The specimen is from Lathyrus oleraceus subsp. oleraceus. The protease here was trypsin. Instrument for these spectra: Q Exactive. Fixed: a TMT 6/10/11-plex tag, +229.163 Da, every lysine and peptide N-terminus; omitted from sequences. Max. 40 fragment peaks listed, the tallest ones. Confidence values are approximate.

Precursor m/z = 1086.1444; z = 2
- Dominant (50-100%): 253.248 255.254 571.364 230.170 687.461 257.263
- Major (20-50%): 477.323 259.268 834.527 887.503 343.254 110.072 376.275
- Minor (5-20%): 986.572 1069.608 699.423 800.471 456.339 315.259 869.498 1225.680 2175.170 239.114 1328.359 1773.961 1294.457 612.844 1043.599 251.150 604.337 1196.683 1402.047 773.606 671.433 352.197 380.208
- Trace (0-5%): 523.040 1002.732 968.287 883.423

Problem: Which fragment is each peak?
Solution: 376.275: y1; 477.323: y2; 687.461: y4; 834.527: y5; 343.254: b1; 456.339: b2; 571.364: b3; 699.423: b4; 800.471: b5; 887.503: b6; 986.572: b7; 612.844: b9(2+); 869.498: b6-18; 1069.608: b8-18; 315.259: a1; 671.433: a4; 239.114: internal-TH; 251.150: internal-HL; 352.197: internal-THL; 110.072: immonium H; 230.170: cleaved tag

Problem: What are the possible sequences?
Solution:
#1 LLDQTSVTHLFPITK: confident, 99%